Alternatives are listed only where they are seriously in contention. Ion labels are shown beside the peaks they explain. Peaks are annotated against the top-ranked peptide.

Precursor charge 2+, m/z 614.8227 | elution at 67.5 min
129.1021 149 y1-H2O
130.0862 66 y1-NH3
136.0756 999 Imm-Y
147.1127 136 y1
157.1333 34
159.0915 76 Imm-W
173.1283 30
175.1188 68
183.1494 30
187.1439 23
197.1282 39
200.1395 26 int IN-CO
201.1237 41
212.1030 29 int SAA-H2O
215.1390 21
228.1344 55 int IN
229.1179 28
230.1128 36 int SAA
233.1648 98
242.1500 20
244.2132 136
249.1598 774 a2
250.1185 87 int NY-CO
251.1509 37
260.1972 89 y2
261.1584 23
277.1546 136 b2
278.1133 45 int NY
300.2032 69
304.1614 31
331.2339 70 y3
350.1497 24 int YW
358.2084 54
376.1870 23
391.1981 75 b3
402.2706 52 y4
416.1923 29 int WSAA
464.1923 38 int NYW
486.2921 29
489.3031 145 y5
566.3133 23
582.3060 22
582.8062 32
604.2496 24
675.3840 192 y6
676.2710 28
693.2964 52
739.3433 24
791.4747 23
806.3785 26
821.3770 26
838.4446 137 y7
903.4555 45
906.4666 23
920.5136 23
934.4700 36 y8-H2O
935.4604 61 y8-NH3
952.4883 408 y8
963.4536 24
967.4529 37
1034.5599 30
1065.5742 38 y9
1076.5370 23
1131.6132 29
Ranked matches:
1. YINYWSAALK, 99%
Modifications: none
Elemental formula: C60H85N13O15
Calculated mass: 1227.6288 Da
Share of listed intensity explained: 75%
Cleavages seen: 9 of 9
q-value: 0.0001
Precursor neutral mass: 1227.631 Da
Residues the ladder does not order: none

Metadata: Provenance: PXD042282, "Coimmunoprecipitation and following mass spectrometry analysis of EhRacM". Organism: Entamoeba histolytica HM-1:IMSS. Protease for the digest: trypsin. The spectra were recorded on Orbitrap Fusion Lumos.